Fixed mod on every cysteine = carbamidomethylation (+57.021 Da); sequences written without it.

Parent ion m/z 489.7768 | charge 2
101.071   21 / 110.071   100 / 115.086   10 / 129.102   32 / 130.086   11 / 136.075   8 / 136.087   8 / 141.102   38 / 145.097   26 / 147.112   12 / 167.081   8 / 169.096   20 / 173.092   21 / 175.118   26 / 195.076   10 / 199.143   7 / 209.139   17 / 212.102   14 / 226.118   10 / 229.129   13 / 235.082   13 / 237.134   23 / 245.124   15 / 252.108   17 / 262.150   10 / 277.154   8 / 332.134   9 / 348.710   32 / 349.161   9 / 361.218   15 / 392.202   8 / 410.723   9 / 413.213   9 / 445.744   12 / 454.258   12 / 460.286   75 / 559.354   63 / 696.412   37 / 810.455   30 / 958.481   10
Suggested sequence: APNHVVVSR
Reliability: 99%
Modifications: none
Formula: C42H71N15O12
Calculated monoisotopic mass: 977.5407 Da
Precursor mass error: -1.6 ppm
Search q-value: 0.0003
Precursor neutral mass: 977.539 Da
Annotated peaks:
110.071 → immonium H
141.102 → a2
169.096 → b2
175.118 → y1
199.143 → VV internal
209.139 → HV-CO internal
212.102 → PN internal
237.134 → HV internal
245.124 → y2-NH3
252.108 → NH internal
262.150 → y2
348.710 → y6²⁺
349.161 → PNH internal
361.218 → y3
445.744 → y8-NH3²⁺
454.258 → y8²⁺
460.286 → y4
559.354 → y5
696.412 → y6
810.455 → y7

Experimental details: Material from Rattus norvegicus was analysed. The sample: method: nanoLC-MS/MS, data-dependent acquisition, label-free. Protein cleavage by trypsin.